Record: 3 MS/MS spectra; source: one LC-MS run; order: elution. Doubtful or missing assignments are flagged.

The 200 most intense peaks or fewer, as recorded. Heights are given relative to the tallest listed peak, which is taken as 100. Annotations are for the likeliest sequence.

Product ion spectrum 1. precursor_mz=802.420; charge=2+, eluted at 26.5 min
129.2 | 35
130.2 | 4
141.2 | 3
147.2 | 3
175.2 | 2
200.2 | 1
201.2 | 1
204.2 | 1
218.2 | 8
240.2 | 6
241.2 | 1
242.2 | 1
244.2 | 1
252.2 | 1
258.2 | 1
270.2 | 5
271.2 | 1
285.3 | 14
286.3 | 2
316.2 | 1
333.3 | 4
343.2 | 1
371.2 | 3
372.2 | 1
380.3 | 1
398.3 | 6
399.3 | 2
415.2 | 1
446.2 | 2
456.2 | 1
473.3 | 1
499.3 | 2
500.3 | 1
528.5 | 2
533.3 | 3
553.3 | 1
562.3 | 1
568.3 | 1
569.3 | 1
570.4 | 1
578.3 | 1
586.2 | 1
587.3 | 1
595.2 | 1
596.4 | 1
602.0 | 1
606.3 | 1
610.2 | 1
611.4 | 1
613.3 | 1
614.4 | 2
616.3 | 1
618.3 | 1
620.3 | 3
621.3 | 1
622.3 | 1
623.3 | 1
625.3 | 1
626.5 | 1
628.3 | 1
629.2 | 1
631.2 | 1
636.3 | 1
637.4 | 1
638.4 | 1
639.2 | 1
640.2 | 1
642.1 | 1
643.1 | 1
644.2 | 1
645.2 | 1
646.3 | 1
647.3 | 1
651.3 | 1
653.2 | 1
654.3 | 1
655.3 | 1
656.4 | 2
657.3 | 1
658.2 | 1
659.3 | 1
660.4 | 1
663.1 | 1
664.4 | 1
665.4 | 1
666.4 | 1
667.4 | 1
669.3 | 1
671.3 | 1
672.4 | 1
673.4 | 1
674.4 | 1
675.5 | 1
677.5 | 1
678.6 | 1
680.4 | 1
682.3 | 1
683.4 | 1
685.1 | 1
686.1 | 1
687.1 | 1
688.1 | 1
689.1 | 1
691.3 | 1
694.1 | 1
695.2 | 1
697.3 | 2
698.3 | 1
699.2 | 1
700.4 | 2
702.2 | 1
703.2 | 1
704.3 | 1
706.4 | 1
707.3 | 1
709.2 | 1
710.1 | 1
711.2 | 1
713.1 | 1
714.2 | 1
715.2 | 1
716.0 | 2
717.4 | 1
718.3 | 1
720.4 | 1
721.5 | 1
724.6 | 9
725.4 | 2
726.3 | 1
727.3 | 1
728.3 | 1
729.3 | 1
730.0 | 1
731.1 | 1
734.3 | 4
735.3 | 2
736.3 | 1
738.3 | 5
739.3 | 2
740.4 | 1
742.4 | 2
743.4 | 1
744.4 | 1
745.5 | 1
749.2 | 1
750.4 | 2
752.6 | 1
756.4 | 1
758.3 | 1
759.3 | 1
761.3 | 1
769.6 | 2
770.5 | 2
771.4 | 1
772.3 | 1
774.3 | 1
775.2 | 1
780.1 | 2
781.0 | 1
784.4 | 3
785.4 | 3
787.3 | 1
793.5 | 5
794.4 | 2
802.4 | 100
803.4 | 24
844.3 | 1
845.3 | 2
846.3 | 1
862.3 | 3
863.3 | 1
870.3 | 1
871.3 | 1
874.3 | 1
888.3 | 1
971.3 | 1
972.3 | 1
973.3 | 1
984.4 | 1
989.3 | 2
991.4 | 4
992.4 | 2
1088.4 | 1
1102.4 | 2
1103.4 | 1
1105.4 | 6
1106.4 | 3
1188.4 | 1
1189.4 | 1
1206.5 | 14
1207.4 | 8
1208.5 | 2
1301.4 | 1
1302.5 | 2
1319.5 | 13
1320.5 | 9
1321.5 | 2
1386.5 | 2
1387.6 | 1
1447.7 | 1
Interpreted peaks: 218.2 -> y2; 333.3 -> y3; 446.2 -> y4; 533.3 -> y5; 620.3 -> y6; 734.3 -> y7; 862.3 -> y8; 991.4 -> y9; 1105.4 -> y10; 1206.5 -> y11; 1319.5 -> y12; 1447.7 -> y13; 724.6 -> y13^2; 285.3 -> b2; 398.3 -> b3; 499.3 -> b4; 613.3 -> b5; 742.4 -> b6; 870.3 -> b7; 984.4 -> b8; 1386.5 -> b12; 844.3 -> y8-18; 596.4 -> b5-17; 129.2 -> a1 or y1-18; 793.5 -> precursor-18^2; 399.3 -> b3 M+1; 621.3 -> y6 M+1; 735.3 -> y7 M+1; 743.4 -> b6 M+1; 863.3 -> y8 M+1; 871.3 -> b7 M+1; 992.4 -> y9 M+1; 1106.4 -> y10 M+1; 1207.4 -> y11 M+1; 1320.5 -> y12 M+1; 1387.6 -> b12 M+1
Candidates:
#1 (cam)-VKITNEQNSSLDAK | 0.70

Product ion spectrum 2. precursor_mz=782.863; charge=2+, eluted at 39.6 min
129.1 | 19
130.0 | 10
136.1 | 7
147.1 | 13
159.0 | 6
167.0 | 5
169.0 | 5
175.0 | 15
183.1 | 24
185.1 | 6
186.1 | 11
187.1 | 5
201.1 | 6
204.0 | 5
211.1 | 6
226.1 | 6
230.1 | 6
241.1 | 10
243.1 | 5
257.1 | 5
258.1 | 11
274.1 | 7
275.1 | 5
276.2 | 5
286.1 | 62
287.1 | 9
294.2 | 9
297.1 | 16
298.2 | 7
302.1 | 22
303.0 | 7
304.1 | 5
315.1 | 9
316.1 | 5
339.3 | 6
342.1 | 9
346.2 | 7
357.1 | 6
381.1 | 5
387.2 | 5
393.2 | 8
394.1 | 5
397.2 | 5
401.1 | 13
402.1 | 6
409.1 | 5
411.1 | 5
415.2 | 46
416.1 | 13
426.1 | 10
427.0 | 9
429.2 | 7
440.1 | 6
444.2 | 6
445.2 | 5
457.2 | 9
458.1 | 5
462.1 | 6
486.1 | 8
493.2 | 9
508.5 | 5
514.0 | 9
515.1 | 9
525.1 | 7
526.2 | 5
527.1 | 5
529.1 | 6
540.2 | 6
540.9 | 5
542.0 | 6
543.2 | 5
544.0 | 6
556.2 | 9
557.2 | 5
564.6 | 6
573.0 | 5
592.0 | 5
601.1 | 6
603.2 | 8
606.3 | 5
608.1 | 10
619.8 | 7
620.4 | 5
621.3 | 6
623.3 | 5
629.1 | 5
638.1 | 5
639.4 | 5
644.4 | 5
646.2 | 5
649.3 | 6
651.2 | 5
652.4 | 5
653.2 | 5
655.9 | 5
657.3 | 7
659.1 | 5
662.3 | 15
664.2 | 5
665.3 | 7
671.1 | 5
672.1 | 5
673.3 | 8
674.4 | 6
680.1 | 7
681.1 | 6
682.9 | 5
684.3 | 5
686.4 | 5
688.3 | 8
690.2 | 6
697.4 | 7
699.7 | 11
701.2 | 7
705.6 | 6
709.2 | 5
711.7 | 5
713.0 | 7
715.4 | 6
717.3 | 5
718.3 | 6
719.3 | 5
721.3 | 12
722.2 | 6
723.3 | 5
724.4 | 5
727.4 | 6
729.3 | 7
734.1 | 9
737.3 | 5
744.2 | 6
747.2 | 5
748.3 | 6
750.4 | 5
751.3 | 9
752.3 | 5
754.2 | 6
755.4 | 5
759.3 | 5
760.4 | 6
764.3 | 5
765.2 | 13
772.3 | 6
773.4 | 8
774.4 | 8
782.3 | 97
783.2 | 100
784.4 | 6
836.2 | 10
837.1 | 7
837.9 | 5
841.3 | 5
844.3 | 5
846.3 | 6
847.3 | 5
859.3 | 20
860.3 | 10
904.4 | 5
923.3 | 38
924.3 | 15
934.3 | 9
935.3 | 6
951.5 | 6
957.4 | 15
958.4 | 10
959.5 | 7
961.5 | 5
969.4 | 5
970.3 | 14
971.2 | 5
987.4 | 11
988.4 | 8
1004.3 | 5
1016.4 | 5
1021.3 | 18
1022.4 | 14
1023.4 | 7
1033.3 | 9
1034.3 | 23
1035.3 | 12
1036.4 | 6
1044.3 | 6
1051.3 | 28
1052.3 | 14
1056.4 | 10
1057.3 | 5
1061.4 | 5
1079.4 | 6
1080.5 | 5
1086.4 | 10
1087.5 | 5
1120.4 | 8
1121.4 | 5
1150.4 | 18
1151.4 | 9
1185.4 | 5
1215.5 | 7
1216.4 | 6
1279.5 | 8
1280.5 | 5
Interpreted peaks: 147.1 -> y1; 275.1 -> y2; 346.2 -> y3; 493.2 -> y4; 608.1 -> y5; 721.3 -> y6; 836.2 -> y7; 923.3 -> y8; 1051.3 -> y9; 1150.4 -> y10; 1279.5 -> y11; 286.1 -> b2; 415.2 -> b3; 729.3 -> b6; 844.3 -> b7; 957.4 -> b8; 129.1 -> y1-18; 257.1 -> y2-18; 1034.3 -> y9-17; 387.2 -> a3; 258.1 -> a2 or y2-17; 416.1 -> b3 M+1; 722.2 -> y6 M+1; 837.1 -> y7 M+1; 924.3 -> y8 M+1; 958.4 -> b8 M+1; 1035.3 -> y9-17 M+1; 1052.3 -> y9 M+1; 1151.4 -> y10 M+1; 1280.5 -> y11 M+1
Candidates:
#1 (cam)-LDEVQSDLDM(ox)AQK | 0.75
#2 LD(cam)EVQSDLDM(ox)AQK | 0.15
Same sequence; the site is what is uncertain.

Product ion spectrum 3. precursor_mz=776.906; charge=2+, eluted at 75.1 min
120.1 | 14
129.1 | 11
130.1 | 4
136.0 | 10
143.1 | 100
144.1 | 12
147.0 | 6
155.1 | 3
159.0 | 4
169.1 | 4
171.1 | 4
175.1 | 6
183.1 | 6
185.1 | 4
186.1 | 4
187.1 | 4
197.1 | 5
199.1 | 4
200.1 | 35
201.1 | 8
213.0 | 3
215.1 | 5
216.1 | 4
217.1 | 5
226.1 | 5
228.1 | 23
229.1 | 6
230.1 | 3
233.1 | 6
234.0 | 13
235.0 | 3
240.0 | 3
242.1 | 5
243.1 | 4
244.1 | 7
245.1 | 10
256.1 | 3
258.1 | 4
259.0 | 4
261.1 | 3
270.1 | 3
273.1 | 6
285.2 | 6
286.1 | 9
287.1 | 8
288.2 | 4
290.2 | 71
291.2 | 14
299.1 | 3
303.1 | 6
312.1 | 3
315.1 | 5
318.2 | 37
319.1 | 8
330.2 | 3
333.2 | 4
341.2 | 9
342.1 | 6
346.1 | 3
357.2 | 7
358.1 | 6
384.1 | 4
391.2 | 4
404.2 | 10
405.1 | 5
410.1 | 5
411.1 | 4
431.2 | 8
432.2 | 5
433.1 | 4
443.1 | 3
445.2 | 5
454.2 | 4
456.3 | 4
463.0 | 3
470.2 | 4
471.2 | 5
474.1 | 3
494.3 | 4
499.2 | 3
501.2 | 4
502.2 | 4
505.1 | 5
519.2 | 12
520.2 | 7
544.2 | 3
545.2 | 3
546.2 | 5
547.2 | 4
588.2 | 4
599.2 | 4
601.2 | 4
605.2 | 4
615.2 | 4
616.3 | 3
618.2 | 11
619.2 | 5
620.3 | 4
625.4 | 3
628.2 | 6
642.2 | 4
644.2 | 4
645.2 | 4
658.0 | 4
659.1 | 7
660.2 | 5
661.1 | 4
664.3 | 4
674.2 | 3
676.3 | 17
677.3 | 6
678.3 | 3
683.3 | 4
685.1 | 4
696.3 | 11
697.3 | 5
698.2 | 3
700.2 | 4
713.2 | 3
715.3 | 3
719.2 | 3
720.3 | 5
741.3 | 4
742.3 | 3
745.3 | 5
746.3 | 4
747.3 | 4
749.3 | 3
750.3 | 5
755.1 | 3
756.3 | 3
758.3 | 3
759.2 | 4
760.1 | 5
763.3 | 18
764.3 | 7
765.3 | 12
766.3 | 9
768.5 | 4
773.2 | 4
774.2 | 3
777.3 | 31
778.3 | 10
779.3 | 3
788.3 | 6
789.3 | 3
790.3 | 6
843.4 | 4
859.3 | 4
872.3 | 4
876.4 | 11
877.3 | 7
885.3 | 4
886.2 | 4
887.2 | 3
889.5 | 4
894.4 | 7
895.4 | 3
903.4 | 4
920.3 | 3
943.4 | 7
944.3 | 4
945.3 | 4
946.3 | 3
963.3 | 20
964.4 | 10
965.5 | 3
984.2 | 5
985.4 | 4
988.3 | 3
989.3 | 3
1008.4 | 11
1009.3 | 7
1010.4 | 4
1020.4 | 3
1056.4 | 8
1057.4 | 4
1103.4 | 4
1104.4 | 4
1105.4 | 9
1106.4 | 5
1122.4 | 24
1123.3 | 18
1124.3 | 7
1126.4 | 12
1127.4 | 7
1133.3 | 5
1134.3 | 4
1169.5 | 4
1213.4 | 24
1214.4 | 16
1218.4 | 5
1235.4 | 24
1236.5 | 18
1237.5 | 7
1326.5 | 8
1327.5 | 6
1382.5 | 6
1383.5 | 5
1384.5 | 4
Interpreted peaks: 147.0 -> y1; 234.0 -> y2; 333.2 -> y3; 404.2 -> y4; 519.2 -> y5; 618.2 -> y6; 765.3 -> y7; 894.4 -> y8; 1008.4 -> y9; 1122.4 -> y10; 1235.4 -> y11; 318.2 -> b2; 431.2 -> b3; 545.2 -> b4; 788.3 -> b6; 217.1 -> y2-17; 315.1 -> y3-18; 501.2 -> y5-18; 876.4 -> y8-18; 1104.4 -> y10-18; 1105.4 -> y10-17; 642.2 -> b5-17; 143.1 -> a1; 290.2 -> a2; 120.1 -> immonium F; 619.2 -> y6 M+1; 789.3 -> b6 M+1; 895.4 -> y8 M+1; 1009.3 -> y9 M+1; 1106.4 -> y10-17 M+1; 1123.3 -> y10 M+1; 1236.5 -> y11 M+1
Candidates:
#1 (cam)-IFINNEFVDAVSK | 0.70

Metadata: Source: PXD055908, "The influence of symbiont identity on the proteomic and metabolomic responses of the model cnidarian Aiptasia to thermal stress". Organism: Exaiptasia diaphana. Experimental condition: material: host tissue fraction (symbionts removed). Proteins were digested with trypsin. The instrument in this experiment was Orbitrap Fusion Lumos; ions were fragmented by HCD. Fragment masses are of low resolution, good to about 0.5 m/z.